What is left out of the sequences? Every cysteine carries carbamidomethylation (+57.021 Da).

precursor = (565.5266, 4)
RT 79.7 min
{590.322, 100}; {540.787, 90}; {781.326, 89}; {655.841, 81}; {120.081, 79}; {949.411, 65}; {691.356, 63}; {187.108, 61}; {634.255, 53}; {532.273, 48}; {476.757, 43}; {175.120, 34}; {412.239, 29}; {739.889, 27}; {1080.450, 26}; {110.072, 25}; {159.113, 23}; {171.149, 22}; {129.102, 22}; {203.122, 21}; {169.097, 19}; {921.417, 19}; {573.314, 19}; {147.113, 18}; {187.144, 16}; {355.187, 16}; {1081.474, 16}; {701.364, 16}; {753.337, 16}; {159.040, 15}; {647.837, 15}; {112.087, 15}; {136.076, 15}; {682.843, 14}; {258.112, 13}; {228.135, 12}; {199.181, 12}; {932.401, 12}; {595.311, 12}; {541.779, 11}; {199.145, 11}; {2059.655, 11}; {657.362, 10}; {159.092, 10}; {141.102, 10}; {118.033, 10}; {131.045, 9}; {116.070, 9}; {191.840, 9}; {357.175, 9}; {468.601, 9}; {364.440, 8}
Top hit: (carb)-DGFRDFPAMVQELHQGGRR
Confidence: 75%
Observed mass: 2258.077 Da
Labelled peaks: {"imm H": 110.072, "imm R-NH3": 112.087, "imm F": 120.081, "a1": 131.045, "PA-CO internal": 141.102, "b1": 159.040, "PA internal": 169.097, "y1": 175.120, "VQ internal": 228.135, "VQE internal": 357.175, "y7(2+)": 412.239, "y8(2+)": 476.757, "y9-NH3(2+)": 532.273, "y9(2+)": 540.787, "y5": 573.314, "y10(2+)": 590.322, "b5": 634.255, "y11(2+)": 655.841, "y12-NH3(2+)": 682.843, "y12(2+)": 691.356, "y13(2+)": 739.889, "a6": 753.337, "b6": 781.326, "a8": 921.417, "b8-NH3": 932.401, "b8": 949.411, "b9": 1080.450}

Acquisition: The sample was obtained from Homo sapiens. Experimental condition: material: urine; method: Orbitrap Exploris 480, FAIMS 3 compensation voltages, 180 min gradient. enzyme=trypsin. Fragmentation: HCD.